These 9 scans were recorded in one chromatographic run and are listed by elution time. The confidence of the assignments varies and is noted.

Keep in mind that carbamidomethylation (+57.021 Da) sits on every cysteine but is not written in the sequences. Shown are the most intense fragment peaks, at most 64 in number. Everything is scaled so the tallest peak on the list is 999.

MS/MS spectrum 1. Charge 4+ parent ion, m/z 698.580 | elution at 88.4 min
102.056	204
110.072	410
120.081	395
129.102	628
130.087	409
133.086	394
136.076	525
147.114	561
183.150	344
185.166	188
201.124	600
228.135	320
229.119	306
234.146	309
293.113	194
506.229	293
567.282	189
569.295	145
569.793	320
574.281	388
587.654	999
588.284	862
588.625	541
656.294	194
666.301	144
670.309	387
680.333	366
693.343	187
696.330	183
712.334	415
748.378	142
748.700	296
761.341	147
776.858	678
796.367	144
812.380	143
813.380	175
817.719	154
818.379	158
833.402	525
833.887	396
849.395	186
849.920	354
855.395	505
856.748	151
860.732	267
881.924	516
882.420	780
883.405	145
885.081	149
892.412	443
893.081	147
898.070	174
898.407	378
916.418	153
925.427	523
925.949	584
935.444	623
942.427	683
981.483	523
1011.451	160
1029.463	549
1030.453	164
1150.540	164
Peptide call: VQERENGESPLELEQLDQHHEM(ox)K (confidence 0.90)
Mods: oxidation on M22; Cleavages seen: 10 of 22
Assigned peaks: 102.056 is imm(E); 110.072 is imm(H); 129.102 is y1-H2O; 130.087 is y1-NH3; 147.114 is y1; 228.135 is b2; 506.229 is b9-H2O(2+); 588.284 is y14(3+); 680.333 is y11-CH4SO(2+); 712.334 is y11(2+); 776.858 is y12(2+); 796.367 is b7-NH3; 812.380 is y20(3+); 813.380 is b7; 833.402 is y13(2+); 849.920 is y14-CH4SO(2+); 855.395 is y21(3+); 881.924 is y14(2+); 882.420 is y14(2+) 13C; 898.070 is y22(3+); 898.407 is y22(3+) 13C; 925.427 is y15(2+); 942.427 is b8; 1011.451 is b9-H2O; 1029.463 is b9

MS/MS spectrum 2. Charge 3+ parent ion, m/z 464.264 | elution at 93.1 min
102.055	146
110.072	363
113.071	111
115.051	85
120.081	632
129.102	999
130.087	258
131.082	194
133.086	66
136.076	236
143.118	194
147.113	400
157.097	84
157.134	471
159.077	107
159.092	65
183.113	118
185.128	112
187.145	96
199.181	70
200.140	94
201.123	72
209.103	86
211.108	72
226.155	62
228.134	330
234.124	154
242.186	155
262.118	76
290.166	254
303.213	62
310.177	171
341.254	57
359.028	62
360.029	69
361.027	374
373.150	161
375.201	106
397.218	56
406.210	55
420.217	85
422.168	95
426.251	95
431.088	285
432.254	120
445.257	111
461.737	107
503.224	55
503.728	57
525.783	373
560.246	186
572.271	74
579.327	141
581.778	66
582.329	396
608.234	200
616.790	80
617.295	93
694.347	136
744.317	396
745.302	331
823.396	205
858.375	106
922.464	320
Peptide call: GGILKVEDFERK (confidence 0.99)
Mods: none; Cleavages seen: 11 of 11
Assigned peaks: 102.055 is imm(E); 115.051 is b2; 120.081 is imm(F); 129.102 is y1-H2O; 130.087 is y1-NH3; 147.113 is y1; 200.140 is a3; 226.155 is b5-H2O(2+); 228.134 is b3; 290.166 is y4(2+); 303.213 is y2; 341.254 is LKV internal; 432.254 is y3; 445.257 is y11(3+); 461.737 is y7(2+); 525.783 is y8(2+); 579.327 is y4; 582.329 is y9(2+); 694.347 is y5; 823.396 is y6; 922.464 is y7

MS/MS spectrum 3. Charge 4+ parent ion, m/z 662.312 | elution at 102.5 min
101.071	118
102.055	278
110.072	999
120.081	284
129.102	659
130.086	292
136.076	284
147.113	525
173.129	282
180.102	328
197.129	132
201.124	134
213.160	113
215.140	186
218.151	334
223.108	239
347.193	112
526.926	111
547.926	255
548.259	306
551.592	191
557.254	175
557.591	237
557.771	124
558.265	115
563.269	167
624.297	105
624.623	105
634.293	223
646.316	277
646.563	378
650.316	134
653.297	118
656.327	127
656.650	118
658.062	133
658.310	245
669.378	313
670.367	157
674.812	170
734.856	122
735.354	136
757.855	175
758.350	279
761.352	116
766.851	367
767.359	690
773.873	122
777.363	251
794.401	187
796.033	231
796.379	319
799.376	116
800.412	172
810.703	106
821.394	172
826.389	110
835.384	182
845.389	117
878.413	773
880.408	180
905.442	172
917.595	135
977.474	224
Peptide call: IM(ox)NHEERFQFPSHVTDVSEEAK (confidence 0.90)
Mods: oxidation on M2; Cleavages seen: 10 of 21
Assigned peaks: 101.071 is imm(Q); 102.055 is imm(E); 110.072 is imm(H); 120.081 is imm(F); 129.102 is y1-H2O; 130.086 is y1-NH3; 147.113 is y1; 197.129 is b2-CH4SO; 201.124 is y2-NH3; 218.151 is y2; 347.193 is y3; 557.254 is b13(3+); 557.591 is b13(3+) 13C; 557.771 is y10(2+); 563.269 is y5; 646.316 is precursor-CH4SO(4+); 646.563 is precursor-CH4SO(4+) 13C; 658.062 is precursor-NH3(4+); 658.310 is precursor-NH3(4+) 13C; 674.812 is b10(2+); 757.855 is b12-H2O(2+); 758.350 is b12-NH3(2+); 766.851 is b12(2+); 767.359 is b19(3+); 777.363 is y7; 796.033 is y20(3+); 826.389 is b13-H2O(2+); 835.384 is b13(2+); 878.413 is y8; 977.474 is y9

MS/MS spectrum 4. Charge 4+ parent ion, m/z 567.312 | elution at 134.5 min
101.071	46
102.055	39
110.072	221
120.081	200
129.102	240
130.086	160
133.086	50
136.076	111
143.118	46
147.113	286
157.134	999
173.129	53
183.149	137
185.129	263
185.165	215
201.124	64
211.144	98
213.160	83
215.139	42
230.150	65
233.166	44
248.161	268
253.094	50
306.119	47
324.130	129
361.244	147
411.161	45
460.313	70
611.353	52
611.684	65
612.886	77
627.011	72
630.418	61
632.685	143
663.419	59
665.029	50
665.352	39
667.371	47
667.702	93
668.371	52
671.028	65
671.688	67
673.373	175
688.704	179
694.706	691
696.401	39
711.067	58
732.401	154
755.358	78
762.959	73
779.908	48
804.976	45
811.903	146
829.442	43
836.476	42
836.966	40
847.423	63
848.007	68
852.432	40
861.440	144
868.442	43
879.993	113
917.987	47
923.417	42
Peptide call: ALADHSM(ox)AQTPRLIDGIVLTK (confidence 0.99)
Mods: oxidation on M7; Cleavages seen: 14 of 20
Assigned peaks: 101.071 is imm(Q); 110.072 is imm(H); 129.102 is y1-H2O; 130.086 is y1-NH3; 147.113 is y1; 157.134 is a2; 185.129 is b2; 185.165 is IV-CO internal; 213.160 is IV internal; 215.139 is LT internal; 230.150 is y2-H2O; 248.161 is y2; 253.094 is DH internal; 324.130 is ADH internal; 361.244 is y3; 411.161 is ADHS internal; 460.313 is y4; 612.886 is y11(2+); 630.418 is y6; 632.685 is y17(3+); 671.028 is y18(3+); 694.706 is y19(3+); 732.401 is y20(3+); 762.959 is y14(2+); 836.476 is y15(2+); 847.423 is b16(2+); 879.993 is y16(2+)

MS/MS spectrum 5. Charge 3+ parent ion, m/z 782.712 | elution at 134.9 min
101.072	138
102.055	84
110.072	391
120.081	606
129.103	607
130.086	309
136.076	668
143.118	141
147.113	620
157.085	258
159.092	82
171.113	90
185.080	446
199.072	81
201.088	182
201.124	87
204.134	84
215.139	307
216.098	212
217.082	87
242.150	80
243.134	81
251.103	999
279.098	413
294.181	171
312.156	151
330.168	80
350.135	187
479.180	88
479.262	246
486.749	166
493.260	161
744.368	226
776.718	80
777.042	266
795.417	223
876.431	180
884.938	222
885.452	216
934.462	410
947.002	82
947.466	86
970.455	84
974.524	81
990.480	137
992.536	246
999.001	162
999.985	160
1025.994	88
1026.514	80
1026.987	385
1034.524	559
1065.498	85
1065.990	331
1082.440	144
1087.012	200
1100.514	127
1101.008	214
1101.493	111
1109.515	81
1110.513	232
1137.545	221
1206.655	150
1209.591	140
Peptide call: DYAEVGRVGYVSGWGRN(deam)ANFK (confidence 0.80) or DYAEVGRVGYVSGWGRNAN(deam)FK (confidence 0.15)
Assigned peaks (top candidate): 102.055 is imm(E); 120.081 is imm(F); 129.103 is y1-H2O; 130.086 is y1-NH3; 136.076 is imm(Y); 147.113 is y1; 159.092 is imm(W); 201.088 is AE internal; 251.103 is a2; 279.098 is b2; 294.181 is y2; 350.135 is b3; 479.180 is b4; 479.262 is y4; 744.368 is y20(3+); 776.718 is precursor-H2O(3+); 777.042 is precursor-NH3(3+); 876.431 is y16-NH3(2+); 947.466 is b9; 999.001 is y18(2+); 1026.987 is b19(2+); 1034.524 is y19(2+); 1100.514 is b20(2+); 1101.008 is b20(2+) 13C; 1110.513 is b10; 1137.545 is y10; 1209.591 is b11

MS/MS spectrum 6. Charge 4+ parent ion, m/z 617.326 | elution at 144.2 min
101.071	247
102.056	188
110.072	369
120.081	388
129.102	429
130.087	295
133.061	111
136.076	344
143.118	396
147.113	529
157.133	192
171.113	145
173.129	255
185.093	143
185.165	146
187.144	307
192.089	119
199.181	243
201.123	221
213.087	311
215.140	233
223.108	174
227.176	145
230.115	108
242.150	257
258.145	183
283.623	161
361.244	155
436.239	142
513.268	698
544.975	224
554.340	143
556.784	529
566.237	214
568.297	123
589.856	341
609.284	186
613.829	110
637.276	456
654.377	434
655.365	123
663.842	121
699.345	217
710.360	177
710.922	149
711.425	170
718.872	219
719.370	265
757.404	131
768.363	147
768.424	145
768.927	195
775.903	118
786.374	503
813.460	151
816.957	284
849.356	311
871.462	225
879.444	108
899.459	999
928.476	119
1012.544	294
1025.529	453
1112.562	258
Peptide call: AELRNDSLLQTLSPDSEHVTLK (confidence 0.99)
Mods: none; Cleavages seen: 9 of 21
Assigned peaks: 101.071 is imm(Q); 102.056 is imm(E); 110.072 is imm(H); 129.102 is y1-H2O; 130.087 is y1-NH3; 147.113 is y1; 361.244 is y3; 513.268 is y9(2+); 556.784 is y10(2+); 699.345 is b6; 718.872 is y13-H2O(2+); 719.370 is y13-NH3(2+); 768.363 is b7-H2O; 775.903 is y14-NH3(2+); 786.374 is b7; 871.462 is a8; 899.459 is b8; 928.476 is y8; 1012.544 is b9; 1025.529 is y9; 1112.562 is y10

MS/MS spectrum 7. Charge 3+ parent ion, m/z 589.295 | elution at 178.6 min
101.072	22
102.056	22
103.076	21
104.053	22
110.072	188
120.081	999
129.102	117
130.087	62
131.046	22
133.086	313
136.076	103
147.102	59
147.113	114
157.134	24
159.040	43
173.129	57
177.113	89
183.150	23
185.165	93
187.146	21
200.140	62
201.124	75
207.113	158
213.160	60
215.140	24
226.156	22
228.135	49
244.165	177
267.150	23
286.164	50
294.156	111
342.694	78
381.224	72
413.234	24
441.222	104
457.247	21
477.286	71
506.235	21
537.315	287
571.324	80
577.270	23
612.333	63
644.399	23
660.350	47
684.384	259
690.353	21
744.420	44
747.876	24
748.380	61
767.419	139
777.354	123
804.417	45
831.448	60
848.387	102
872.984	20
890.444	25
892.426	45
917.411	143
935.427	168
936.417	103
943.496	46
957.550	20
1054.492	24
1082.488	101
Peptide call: (carb)-DLSRFDASFFGVHPK (confidence 0.99)
Mods: carbamylation on the N-terminus; Cleavages seen: 10 of 14
Assigned peaks: 110.072 is imm(H); 120.081 is imm(F); 129.102 is y1-H2O; 130.087 is y1-NH3; 131.046 is a1; 147.113 is y1; 159.040 is b1; 173.129 is LS-CO internal; 201.124 is LS internal; 226.156 is y2-H2O; 244.165 is y2; 294.156 is GVH internal; 342.694 is y6(2+); 381.224 is y3; 441.222 is FGVH internal; 506.235 is SRFD internal; 537.315 is y5; 684.384 is y6; 747.876 is y13(2+); 777.354 is b6; 804.417 is y14(2+); 831.448 is y7; 848.387 is b7; 917.411 is b8-H2O; 935.427 is b8; 1054.492 is a9; 1082.488 is b9

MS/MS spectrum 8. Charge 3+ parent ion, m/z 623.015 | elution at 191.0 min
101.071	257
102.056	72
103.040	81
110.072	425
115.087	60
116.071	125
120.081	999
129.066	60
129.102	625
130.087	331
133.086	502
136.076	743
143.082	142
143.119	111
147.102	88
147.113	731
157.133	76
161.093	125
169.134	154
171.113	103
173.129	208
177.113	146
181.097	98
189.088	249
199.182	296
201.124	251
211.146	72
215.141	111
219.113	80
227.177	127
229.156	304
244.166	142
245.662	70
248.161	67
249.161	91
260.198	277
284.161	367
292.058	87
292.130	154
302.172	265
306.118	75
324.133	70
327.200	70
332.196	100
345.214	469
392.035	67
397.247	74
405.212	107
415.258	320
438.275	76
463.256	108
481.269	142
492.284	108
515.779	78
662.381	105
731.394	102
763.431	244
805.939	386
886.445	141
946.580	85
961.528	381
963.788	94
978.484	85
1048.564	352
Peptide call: STLLLYQSPTTGLFPTK (confidence 0.99)
Mods: none; Cleavages seen: 11 of 16
Assigned peaks: 101.071 is imm(Q); 116.071 is y2-NH3(2+); 120.081 is imm(F); 129.102 is y1-H2O; 130.087 is y1-NH3; 136.076 is imm(Y); 143.119 is GL-CO internal; 147.113 is y1; 161.093 is a2; 171.113 is GL internal; 189.088 is b2; 199.182 is LL-CO internal; 215.141 is TL internal; 227.177 is LL internal; 248.161 is y2; 284.161 is b3-H2O; 292.130 is YQ internal; 302.172 is b3; 327.200 is y3-H2O; 345.214 is y3; 397.247 is b4-H2O; 405.212 is LYQ internal; 415.258 is b4; 481.269 is y9(2+); 492.284 is y4; 515.779 is y10-H2O(2+); 662.381 is y6; 763.431 is y7; 961.528 is y9; 1048.564 is y10

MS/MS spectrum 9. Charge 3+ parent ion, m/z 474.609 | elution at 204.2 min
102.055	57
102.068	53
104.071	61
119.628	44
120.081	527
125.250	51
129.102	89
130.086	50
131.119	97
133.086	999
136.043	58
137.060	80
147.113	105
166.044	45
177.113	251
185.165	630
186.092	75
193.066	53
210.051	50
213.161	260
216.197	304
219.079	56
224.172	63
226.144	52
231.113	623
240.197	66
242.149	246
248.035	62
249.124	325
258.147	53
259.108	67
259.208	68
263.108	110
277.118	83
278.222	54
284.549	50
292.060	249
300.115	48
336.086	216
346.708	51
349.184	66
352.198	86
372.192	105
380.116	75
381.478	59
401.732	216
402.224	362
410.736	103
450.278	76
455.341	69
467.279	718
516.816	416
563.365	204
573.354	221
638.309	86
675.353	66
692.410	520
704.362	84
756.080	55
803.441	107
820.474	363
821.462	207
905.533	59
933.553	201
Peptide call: EFLVLQEIFRK (confidence 0.99)
Mods: none; Cleavages seen: 8 of 10
Assigned peaks: 102.055 is a1; 120.081 is imm(F); 129.102 is y1-H2O; 130.086 is y1-NH3; 147.113 is y1; 185.165 is LV-CO internal; 213.161 is LV internal; 242.149 is LQ internal; 249.124 is a2; 259.108 is b2-H2O; 277.118 is b2; 346.708 is y5(2+); 372.192 is b3-H2O; 401.732 is y6-H2O(2+); 402.224 is y6-NH3(2+); 410.736 is y6(2+); 450.278 is y3; 467.279 is y7(2+); 516.816 is y8(2+); 563.365 is y4; 573.354 is y9(2+); 692.410 is y5; 803.441 is y6-NH3; 820.474 is y6; 933.553 is y7

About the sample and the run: Species of origin: Homo sapiens. Digestion protease: trypsin. The experiment used HCD for fragmentation.